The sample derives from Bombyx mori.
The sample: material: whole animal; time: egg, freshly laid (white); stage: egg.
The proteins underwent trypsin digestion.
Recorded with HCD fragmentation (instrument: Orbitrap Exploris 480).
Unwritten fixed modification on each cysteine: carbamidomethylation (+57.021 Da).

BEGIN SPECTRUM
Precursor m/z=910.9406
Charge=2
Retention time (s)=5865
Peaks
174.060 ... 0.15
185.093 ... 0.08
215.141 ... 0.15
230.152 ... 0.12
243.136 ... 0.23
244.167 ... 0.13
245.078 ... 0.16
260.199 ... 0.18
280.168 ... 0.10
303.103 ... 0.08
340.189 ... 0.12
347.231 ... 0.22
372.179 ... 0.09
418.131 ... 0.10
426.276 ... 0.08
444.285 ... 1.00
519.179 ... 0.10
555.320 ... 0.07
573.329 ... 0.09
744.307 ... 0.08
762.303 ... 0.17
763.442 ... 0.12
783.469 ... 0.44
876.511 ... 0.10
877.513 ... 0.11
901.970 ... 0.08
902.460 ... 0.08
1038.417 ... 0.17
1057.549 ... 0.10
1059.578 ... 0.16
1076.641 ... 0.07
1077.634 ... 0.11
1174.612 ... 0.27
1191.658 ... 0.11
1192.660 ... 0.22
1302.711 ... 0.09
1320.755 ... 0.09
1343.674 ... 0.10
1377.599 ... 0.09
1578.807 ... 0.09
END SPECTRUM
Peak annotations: y2 = 260.20, y3 = 347.23, y4 = 444.29, y5 = 573.33, y7 = 783.47, y9 = 1059.58, y10 = 1174.61, y11 = 1302.71, b1 = 174.06, b2 = 303.10, b3 = 418.13, b4 = 519.18, b6 = 762.30, b8 = 1038.42, b11 = 1377.60, y4-H2O = 426.28, y5-H2O = 555.32, internal PS = 185.09, internal TK = 230.15, internal ED = 245.08, internal EPL = 340.19
Interpretation: [Acetyl]-MEDTKDFEPLEPSLK (almost certain)
Mods: acetylation on the N-terminus | Calculated monoisotopic mass: 1819.8550 Da | Precursor mass error: +6.4 ppm | Intensity explained: 65% | Cleavages seen: 11 of 14 | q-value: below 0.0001 | Protein match: ATPase ASNA1 homolog (101735717, A0A8R2AV96) | Location: 1-15 | Organism: Bombyx mori | Measured neutral mass: 1819.867 Da
Another precursor seems to contribute: IEEEKDSLLSTLDSIK (2+, m/z 910.49): b2 = 243.14, b3 = 372.18, y8 = 876.51, b9 = 1057.55, y11 = 1191.66